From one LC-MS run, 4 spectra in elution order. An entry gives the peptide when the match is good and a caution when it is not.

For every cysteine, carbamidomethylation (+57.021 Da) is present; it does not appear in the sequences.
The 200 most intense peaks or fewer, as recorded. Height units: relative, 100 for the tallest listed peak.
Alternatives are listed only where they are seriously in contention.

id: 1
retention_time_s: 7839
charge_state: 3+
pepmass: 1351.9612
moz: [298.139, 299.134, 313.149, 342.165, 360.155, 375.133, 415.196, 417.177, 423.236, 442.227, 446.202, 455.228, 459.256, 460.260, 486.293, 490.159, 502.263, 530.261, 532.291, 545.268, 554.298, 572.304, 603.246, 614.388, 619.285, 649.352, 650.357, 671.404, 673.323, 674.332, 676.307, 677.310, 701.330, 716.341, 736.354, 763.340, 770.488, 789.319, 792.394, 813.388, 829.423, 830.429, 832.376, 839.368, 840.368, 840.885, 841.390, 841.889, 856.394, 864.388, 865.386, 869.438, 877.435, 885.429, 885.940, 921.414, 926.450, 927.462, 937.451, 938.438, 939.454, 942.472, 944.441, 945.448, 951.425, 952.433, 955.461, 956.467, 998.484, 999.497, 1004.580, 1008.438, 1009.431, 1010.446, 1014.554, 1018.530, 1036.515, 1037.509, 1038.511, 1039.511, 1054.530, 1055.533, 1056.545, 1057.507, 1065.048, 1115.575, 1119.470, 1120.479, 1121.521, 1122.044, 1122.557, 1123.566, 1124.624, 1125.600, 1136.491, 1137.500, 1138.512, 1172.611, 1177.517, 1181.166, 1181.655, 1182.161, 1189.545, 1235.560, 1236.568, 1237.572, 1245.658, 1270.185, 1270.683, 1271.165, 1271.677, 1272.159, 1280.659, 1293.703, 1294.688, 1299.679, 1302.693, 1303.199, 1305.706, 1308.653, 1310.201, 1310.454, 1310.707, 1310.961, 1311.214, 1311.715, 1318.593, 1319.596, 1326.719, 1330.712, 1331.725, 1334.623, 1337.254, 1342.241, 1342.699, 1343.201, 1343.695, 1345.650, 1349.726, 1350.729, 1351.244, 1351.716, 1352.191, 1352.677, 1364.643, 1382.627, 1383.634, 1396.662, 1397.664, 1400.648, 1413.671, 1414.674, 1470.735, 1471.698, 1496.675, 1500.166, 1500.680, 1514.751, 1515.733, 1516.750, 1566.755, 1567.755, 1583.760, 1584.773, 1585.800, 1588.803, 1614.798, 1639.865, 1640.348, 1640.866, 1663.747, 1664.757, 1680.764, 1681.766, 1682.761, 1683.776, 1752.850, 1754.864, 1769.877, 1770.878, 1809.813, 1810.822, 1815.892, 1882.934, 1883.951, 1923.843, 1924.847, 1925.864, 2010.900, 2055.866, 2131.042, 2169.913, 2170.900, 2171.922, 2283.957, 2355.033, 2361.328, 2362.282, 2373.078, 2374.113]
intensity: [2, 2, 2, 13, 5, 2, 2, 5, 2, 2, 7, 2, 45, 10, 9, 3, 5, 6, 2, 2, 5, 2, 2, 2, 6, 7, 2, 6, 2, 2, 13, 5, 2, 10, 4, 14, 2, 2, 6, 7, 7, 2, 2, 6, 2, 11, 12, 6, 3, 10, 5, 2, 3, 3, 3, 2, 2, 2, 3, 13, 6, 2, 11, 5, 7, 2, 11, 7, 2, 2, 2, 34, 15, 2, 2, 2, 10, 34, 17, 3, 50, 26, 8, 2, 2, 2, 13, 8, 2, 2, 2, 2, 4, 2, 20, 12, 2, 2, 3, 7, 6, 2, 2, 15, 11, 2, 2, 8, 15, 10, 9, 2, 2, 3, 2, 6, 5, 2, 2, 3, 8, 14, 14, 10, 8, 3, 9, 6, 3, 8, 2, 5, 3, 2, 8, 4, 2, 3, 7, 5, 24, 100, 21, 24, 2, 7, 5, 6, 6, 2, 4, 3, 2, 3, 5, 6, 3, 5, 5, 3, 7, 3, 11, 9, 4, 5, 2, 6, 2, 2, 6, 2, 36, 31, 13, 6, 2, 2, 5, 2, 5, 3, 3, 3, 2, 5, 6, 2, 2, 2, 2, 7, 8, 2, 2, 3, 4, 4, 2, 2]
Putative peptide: QISQFHDVVPFDGLWIDMNEPSNFVQGSTSGCPNTK selected as M+2 (fairly confident)
Theoretical neutral mass: 4050.8517 Da | Cleavages seen: 22 of 35 | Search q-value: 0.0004 | Protein match: P-type domain-containing protein (NEMVEDRAFT_v1g165897, A7S392) | Organism: Nematostella vectensis
Peak identities:
y4	459.256
y5	619.285
y6	676.307
y7	763.340
y8	864.388
y9	951.425
y10	1008.438
y11	1136.491
y12	1235.560
y13	1382.627
y14	1496.675
y16	1680.764
y16(2+)	840.885
y17	1809.813
y18	1923.843
y20	2169.913
b7	856.394
b8	955.461
b9	1054.530
b12	1413.671
b14(2+)	792.394
b15	1769.877
b15(2+)	885.429
b16	1882.934
b17(2+)	999.497
y4-17	442.227
y11-17	1119.470
y16-17	1663.747
y16-17(2+)	832.376
b7-17	839.368
b8-18	937.451
b8-17	938.438
b9-18	1036.515
b9-17	1037.509
b12-17	1396.662
b14-17	1566.755
b15-17	1752.850
b24-17(2+)	1400.648
a8	927.462
internal PSN	299.134
internal PNT	313.149
internal PFD	360.155
internal MNE	375.133
internal WID	415.196
internal PFDG	417.177
internal PSNF	446.202
internal DMNE	490.159
internal PFDGL	530.261
internal PSNFV	545.268
internal PFDGLW	716.341
y4 isotope	460.260
y6 isotope	677.310
b7-17 isotope	840.368
y16(2+) isotope	841.390
y16(2+) 2nd isotope	841.889
y8 isotope	865.386
y9 isotope	952.433
b8 isotope	956.467
b9-17 isotope	1038.511
b9-17 2nd isotope	1039.511
b9 isotope	1055.533
b9 2nd isotope	1056.545
y11-17 isotope	1120.479
y11 isotope	1137.500
y11 2nd isotope	1138.512
y12 isotope	1236.568
y12 2nd isotope	1237.572
y13 isotope	1383.634
b12-17 isotope	1397.664
b12 isotope	1414.674
b14-17 isotope	1567.755
y16-17 isotope	1664.757
y16 isotope	1681.766
y16 2nd isotope	1682.761
y16 3rd isotope	1683.776
b15 isotope	1770.878
y17 isotope	1810.822
b16 isotope	1883.951
y18 isotope	1924.847
y18 2nd isotope	1925.864
y20 isotope	2170.900

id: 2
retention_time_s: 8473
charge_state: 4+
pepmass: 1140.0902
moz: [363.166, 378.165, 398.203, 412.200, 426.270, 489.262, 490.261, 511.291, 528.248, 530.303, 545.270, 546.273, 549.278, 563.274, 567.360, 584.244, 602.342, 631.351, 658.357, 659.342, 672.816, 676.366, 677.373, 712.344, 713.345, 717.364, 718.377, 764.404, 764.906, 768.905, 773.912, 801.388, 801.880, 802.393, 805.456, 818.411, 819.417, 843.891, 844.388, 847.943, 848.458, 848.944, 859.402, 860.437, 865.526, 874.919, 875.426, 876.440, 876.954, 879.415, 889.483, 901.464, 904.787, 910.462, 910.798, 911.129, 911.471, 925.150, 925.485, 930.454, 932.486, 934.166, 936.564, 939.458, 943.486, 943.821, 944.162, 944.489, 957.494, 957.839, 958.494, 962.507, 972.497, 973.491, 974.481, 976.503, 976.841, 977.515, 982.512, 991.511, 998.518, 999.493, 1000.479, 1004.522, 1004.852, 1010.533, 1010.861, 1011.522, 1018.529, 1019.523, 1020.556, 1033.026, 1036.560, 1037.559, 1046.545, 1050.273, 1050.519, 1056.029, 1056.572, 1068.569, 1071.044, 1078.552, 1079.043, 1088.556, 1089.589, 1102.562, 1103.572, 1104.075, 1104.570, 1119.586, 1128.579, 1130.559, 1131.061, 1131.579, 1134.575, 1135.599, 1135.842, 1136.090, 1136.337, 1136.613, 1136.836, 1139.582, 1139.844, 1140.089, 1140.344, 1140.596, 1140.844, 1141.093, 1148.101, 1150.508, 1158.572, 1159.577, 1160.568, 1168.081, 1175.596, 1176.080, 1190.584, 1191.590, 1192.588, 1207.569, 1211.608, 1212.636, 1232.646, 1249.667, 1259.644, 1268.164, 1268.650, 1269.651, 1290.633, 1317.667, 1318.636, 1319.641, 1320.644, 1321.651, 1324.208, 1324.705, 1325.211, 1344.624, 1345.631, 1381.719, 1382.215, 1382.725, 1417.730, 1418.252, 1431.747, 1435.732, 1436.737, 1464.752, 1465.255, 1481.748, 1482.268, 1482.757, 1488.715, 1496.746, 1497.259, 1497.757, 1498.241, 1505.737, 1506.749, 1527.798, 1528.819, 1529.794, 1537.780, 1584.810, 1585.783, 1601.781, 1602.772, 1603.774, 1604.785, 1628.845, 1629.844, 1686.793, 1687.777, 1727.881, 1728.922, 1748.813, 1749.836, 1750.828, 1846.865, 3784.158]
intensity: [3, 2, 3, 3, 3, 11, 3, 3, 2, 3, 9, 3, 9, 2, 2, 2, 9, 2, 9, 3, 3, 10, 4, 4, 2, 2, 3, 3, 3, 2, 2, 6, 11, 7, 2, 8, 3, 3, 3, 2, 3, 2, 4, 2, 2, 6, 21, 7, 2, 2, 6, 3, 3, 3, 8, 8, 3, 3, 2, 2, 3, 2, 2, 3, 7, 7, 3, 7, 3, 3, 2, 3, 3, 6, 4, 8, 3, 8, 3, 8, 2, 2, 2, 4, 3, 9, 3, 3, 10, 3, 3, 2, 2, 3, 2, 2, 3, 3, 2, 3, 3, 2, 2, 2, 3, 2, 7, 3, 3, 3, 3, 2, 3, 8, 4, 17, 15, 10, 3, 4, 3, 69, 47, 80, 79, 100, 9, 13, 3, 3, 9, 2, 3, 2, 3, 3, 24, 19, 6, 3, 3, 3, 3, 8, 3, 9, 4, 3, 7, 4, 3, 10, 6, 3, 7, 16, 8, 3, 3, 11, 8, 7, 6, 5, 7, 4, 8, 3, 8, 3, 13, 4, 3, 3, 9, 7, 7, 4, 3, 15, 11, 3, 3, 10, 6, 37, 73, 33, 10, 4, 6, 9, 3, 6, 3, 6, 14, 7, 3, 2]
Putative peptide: QAGSIRYIFVNWK(carb)M(ox)VEVLAEEAHVVTPMSEFAGQIHAIVK (doubtful)
Peak identities:
y5	567.360
y8	865.526
y9	936.564
y14	1527.798
y14(2+)	764.404
y15	1628.845
y16	1727.881
y18(2+)	982.512
y29(3+)	1103.572
b8	889.483
b9	1036.560
b11	1249.667
b12	1435.732
b12(2+)	718.377
b16(2+)	991.511
b25(2+)	1465.255
b28(2+)	1629.844
b9-18	1018.529
b11-17	1232.646
b12-18	1417.730
b18-18(2+)	1088.556
p-18(4+)	1135.599
p-17(4+)	1135.842
p(4+)	1140.089
y14(2+) isotope	764.906
b9 isotope	1037.559
p-17(4+) isotope	1136.090
p-17(4+) 2nd isotope	1136.337
p(4+) isotope	1140.344
p(4+) 2nd isotope	1140.596
p(4+) 3rd isotope	1140.844

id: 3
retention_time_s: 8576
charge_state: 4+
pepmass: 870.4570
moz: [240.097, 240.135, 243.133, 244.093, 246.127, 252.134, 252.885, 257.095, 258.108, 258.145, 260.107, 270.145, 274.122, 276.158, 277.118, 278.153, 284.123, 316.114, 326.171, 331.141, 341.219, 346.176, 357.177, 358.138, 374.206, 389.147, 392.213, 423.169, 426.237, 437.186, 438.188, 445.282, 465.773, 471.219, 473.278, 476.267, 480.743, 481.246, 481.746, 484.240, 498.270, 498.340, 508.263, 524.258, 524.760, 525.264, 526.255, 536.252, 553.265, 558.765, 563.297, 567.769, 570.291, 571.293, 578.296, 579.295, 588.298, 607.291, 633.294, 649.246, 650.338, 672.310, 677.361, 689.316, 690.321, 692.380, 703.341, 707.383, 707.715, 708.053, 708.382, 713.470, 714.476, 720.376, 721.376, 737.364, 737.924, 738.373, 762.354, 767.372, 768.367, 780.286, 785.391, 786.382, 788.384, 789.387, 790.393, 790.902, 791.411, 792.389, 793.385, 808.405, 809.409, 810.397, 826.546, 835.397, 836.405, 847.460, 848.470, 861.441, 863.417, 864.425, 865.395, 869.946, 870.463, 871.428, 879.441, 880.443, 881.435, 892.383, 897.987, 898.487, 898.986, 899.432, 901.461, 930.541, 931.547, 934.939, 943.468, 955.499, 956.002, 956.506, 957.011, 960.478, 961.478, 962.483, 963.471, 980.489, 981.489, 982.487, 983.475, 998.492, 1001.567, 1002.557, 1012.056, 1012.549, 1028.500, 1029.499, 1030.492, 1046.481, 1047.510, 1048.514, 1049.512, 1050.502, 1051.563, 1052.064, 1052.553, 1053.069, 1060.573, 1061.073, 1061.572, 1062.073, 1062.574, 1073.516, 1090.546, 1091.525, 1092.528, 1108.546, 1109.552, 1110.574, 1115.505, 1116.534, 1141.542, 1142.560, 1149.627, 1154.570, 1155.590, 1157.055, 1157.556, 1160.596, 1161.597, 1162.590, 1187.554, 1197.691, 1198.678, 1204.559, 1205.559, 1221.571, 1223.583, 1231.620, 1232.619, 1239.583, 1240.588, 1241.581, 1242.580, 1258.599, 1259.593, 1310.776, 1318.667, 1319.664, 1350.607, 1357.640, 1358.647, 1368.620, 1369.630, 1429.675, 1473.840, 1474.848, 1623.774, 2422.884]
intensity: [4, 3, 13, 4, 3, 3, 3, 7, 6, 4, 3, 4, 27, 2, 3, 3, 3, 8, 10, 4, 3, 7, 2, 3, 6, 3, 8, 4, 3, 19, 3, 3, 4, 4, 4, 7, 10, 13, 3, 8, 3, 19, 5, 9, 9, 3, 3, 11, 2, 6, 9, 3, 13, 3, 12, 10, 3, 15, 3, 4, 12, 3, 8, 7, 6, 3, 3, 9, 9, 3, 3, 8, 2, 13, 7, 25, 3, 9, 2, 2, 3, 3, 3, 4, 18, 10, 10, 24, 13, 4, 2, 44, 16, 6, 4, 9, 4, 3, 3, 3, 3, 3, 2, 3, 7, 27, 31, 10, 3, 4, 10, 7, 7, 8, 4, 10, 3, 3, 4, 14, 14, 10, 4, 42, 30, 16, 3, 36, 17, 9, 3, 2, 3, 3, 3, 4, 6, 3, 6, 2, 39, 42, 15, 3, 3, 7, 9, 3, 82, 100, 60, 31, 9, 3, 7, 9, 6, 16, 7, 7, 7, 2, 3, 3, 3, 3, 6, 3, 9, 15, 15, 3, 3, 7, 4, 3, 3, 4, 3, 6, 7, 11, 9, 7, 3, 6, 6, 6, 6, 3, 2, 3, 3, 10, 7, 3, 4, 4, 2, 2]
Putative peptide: AEDPIYVLENNVPIDTGYYLENQLSKPLLR selected as M+2 (confident)
Theoretical neutral mass: 3475.7875 Da | Cleavages seen: 18 of 29 | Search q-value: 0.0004 | Protein match: DNA polymerase (NEMVEDRAFT_v1g233970, A7RH52) | Organism: Nematostella vectensis
Peak identities:
y4	498.340
y6	713.470
y7	826.546
y10	1197.691
y11	1310.776
y12	1473.840
y14(2+)	847.460
y15(2+)	897.987
y16(2+)	955.499
y17(2+)	1012.056
y18(2+)	1060.573
y18(3+)	707.383
b3	316.114
b5	526.255
b6	689.316
b7	788.384
b8	901.461
b9	1030.492
b11	1258.599
b12	1357.640
y18-18(2+)	1051.563
y18-17(2+)	1052.064
internal DPI	326.171
internal LEN	357.177
internal ENN	358.138
internal PIY	374.206
internal LENN	471.219
internal PIYV	473.278
internal PIDTG	484.240
b6 isotope	690.321
y18(3+) isotope	707.715
y18(3+) 2nd isotope	708.053
y18(3+) 3rd isotope	708.382
y6 isotope	714.476
b7 isotope	789.387
b7 2nd isotope	790.393
y15(2+) isotope	898.487
y15(2+) 2nd isotope	898.986
y16(2+) isotope	956.002
y16(2+) 2nd isotope	956.506
y16(2+) 3rd isotope	957.011
y17(2+) isotope	1012.549
y18(2+) isotope	1061.073
y18(2+) 2nd isotope	1061.572
y18(2+) 3rd isotope	1062.073
b11 isotope	1259.593
b12 isotope	1358.647
y12 isotope	1474.848

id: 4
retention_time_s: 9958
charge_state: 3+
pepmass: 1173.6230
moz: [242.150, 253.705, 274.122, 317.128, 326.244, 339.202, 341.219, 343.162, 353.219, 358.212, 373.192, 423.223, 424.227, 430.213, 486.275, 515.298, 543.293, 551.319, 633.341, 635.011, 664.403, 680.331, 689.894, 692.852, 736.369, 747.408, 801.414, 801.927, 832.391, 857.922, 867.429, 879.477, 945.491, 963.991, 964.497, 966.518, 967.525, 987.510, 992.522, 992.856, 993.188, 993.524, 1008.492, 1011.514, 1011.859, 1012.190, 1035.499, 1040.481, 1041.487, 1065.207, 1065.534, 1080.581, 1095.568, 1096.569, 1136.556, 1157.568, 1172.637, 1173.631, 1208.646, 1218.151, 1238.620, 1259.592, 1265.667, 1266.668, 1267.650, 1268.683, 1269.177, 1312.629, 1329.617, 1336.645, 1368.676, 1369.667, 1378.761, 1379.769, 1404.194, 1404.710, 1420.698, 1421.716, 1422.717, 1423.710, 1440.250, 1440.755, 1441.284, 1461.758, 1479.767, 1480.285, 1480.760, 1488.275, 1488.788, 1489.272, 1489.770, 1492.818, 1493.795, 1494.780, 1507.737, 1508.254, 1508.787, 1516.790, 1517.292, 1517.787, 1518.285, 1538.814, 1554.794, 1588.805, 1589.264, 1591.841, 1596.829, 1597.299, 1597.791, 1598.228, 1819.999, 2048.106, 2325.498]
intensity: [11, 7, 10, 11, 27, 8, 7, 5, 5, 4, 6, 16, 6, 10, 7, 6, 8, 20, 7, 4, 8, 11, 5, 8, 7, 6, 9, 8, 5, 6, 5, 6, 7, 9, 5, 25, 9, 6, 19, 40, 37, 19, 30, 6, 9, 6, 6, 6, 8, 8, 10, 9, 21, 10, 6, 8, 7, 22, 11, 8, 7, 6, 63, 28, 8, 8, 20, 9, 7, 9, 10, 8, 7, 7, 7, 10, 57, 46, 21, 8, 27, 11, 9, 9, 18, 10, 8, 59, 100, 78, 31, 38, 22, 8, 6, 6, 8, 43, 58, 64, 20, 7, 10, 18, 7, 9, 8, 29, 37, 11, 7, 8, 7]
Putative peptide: VLLCGPPNMTQFLLDNLVNLGLESSQIKFEK selected as M+1 (confident)
Theoretical neutral mass: 3516.8360 Da | Cleavages seen: 17 of 30 | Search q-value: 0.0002 | Protein match: Oxidoreductase NAD-binding domain-containing protein 1 (NEMVEDRAFT_v1g232587, A7S220) | Organism: Nematostella vectensis
Peak identities:
y3	423.223
y4	551.319
y5	664.403
y7	879.477
y8	966.518
y9	1095.568
y10	1208.646
y11	1265.667
y11(2+)	633.341
y12	1378.761
y12(2+)	689.894
y13	1492.818
y14	1591.841
y19(2+)	1080.581
y21(2+)	1218.151
y22(2+)	1268.683
y26(2+)	1488.275
y27(2+)	1516.790
y28(2+)	1596.829
b3	326.244
b4	486.275
b5	543.293
y26-17(2+)	1479.767
a5	515.298
internal LDN	343.162
y3 isotope	424.227
y8 isotope	967.525
y9 isotope	1096.569
y11 isotope	1266.668
y22(2+) isotope	1269.177
y12 isotope	1379.769
y26(2+) isotope	1488.788
y27(2+) isotope	1517.292
y27(2+) 2nd isotope	1517.787
y27(2+) 3rd isotope	1518.285

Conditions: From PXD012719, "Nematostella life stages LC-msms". The sample derives from Nematostella vectensis. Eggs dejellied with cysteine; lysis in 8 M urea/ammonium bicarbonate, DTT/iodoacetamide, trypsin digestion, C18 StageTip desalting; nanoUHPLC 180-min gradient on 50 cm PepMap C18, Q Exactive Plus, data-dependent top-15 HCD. The digestion used trypsin. Fragmentation was done with HCD.